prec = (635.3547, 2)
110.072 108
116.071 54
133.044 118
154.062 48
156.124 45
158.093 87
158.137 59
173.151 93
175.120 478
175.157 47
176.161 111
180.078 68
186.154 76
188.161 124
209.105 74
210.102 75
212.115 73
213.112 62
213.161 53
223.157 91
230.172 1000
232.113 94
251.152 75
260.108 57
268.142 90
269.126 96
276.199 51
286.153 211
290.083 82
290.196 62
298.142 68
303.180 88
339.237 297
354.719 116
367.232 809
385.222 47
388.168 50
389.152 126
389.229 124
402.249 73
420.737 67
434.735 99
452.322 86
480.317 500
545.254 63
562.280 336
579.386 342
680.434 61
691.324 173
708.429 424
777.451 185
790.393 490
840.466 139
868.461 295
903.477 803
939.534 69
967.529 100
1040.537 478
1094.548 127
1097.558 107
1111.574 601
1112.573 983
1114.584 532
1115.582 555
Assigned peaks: 110.072: H immonium; 133.044: C(cam) immonium; 158.093: y1-NH3; 175.120: y1; 213.161: int IV; 230.172: tag ion; 232.113: int C[+57.0215]V-CO; 260.108: int C[+57.0215]V; 286.153: y2-NH3; 290.083: int EC[+57.0215]; 303.180: y2; 339.237: a1; 354.719: b4(2+); 367.232: b1; 385.222: y3-NH3; 388.168: int C[+57.0215]VQ; 389.152: int VEC[+57.0215]; 402.249: y3; 434.735: b5(2+); 452.322: a2; 480.317: b2; 545.254: y4-NH3; 562.280: y4; 579.386: b3; 680.434: a4; 691.324: y5; 708.429: b4; 790.393: y6; 840.466: a5; 868.461: b5; 903.477: y7; 939.534: a6; 967.529: b6
Match: [+229.1629]-HIVEC[+57.0215]VQR, 99%
Explained intensity: 60%; Bonds covered: 7 of 7; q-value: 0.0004; Protein match: Protein-glutamate methylesterase/protein-glutamine glutaminase (cheB, Q24T61); Protein positions: 384-391; Neutral mass: 1268.695 Da; Stretches of unproven order: none

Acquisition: Taxonomy: Desulfitobacterium hafniense DCB-2. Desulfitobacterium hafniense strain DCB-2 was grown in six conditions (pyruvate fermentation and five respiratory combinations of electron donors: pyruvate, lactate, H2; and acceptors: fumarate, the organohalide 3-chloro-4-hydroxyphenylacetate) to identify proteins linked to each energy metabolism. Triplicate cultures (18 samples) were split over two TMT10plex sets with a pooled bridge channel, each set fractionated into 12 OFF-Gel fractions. Conditions of this sample: strain: DCB-2; material: cells; extract: OFF-Gel peptide fraction; fraction: 09. Protein digestion was performed with trypsin. Acquisition: HCD on Orbitrap Fusion Lumos.